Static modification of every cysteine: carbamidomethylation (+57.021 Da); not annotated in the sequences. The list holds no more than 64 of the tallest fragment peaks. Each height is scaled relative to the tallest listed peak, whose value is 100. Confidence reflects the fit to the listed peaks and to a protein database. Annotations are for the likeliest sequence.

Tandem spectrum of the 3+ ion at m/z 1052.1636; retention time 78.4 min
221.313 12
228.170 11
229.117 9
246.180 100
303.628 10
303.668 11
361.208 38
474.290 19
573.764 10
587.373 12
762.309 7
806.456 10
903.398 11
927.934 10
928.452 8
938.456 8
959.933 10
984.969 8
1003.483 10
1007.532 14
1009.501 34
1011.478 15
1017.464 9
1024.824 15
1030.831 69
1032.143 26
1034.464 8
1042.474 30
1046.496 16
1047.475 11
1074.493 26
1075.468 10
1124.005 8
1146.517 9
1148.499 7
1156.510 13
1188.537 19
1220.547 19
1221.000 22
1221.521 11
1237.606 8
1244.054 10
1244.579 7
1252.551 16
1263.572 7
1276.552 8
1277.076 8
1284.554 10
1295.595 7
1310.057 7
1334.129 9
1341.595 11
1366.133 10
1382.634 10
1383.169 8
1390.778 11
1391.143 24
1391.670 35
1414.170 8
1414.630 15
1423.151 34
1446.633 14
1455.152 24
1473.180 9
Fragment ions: y2-H2O (228.170) | y2 (246.180) | y3 (361.208) | y4 (474.290) | b9++ (573.764) | y5 (587.373) | b6 (762.309) | b14++ (903.398) | b15++ (959.933) | y8 (1007.532) | prec-CH4SO+++ (1030.831) | prec-NH3+++ (1046.496) | b17++ (1074.493) | b9 (1146.517) | b19++ (1220.547) | b20++ (1284.554) | b23-NH3++ (1446.633) | b23++ (1455.152)
Possible identities:
#1 EREM(+15.99)AEIRDQM(+15.99)QQQLNDYEQLLDVK: probable
PTMs: oxidation on M4 and oxidation on M11; Molecular formula: C130H212N38O49S2; Precursor mass error: -0.5 ppm; Bond coverage: 10 of 24; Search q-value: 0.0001; From protein: Lamin-B1 (LMNB1, P20700); Measured neutral mass: 3153.469 Da; Order not shown by the fragments: E1-E6, I7-D9, Q10-Q14, N16-D17, Y18-E19, V24-K25

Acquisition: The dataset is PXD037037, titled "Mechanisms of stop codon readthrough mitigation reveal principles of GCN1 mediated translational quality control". The study's record names Caenorhabditis elegans and Homo sapiens. Digested with trypsin. Spectra from Q Exactive HF, fragmentation method HCD.